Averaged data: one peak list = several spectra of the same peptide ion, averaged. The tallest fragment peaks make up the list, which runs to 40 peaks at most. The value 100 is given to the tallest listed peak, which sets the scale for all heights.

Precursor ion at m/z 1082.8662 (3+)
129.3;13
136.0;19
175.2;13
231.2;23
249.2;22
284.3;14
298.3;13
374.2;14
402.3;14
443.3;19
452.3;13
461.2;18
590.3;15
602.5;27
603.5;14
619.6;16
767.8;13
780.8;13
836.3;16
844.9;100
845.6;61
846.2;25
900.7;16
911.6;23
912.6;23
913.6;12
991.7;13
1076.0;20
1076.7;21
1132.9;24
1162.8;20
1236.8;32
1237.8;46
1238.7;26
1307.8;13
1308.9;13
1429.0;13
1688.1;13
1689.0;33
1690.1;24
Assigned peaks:
ion	m/z
y3+ +VRK	402.3
y5+ +AE	602.5
y8+ +PLV	911.6
y11+ +PNN[Deamidated]	1237.8
y11++	619.6
y12+ +A	1308.9
y14++ +PE	767.8
y16+ +PG	1689.0
y16++	844.9
y20++	1076.0
y21++ +L	1132.9
y17-H2O++	900.7
b3-H2O+	374.2
b4-H2O+	461.2
a2+	249.2
Y immonium	136.0
y5+ M+1	603.5
y11+ M+1	1238.7
y16+ M+1	1690.1
Rank 1: EFDSFEDILGLYEPGPEAPNN[Deamidated]PLVAEVRK
ID confidence: 0.50
Also possible: EFDSFEDILGLYEPGPEAPN[Deamidated]NPLVAEVRK (confidence 0.40)
Positional isomers that this scan does not fully resolve.

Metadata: The origin of the sample is Zea mays. Tandem mass spectra were obtained by HCD. Expect fragment mass errors of up to 0.5 m/z.